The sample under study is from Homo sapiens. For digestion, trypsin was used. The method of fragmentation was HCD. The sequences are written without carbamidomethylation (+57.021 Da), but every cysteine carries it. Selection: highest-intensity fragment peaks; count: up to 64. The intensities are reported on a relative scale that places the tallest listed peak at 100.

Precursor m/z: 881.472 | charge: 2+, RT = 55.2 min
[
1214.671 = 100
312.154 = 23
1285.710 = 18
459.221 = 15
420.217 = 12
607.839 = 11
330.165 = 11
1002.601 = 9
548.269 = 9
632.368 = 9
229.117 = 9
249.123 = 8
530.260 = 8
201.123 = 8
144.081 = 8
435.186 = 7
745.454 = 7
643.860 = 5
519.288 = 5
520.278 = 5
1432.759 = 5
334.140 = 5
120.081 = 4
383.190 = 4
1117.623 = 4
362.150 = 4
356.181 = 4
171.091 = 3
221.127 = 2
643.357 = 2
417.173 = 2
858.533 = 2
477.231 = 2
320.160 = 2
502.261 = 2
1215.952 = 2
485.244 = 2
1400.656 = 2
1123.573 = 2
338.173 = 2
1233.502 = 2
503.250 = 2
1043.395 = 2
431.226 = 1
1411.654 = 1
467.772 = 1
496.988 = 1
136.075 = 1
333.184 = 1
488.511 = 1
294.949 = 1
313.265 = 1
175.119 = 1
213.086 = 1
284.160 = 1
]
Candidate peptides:
#1 DLTFAPDGSLILVSASR (99%)
Modifications: none
Formula: C78H128N20O26
Monoisotopic mass: 1760.9309 Da
Matched intensity: 82%
Backbone bonds with an ion: 13 of 16
Protein's organism: Homo sapiens
Residues the ladder does not order: D1-L2, G8-S9, A15-S16
What each peak is:
175.119  y1
333.184  y3
420.217  y4
519.288  y5
632.368  y6
745.454  y7
858.533  y8
1002.601  y10
1117.623  y11
1214.671  y12
607.839  y12 2+
1285.710  y13
643.357  y13 2+
1432.759  y14
229.117  b2
330.165  b3
477.231  b4
548.269  b5
502.261  y5-NH3
312.154  b3-H2O
459.221  b4-H2O
530.260  b5-H2O
201.123  a2
520.278  a5
213.086  internal PD
221.127  internal TF-CO
249.123  internal TF
320.160  internal TFA
120.081  imm. F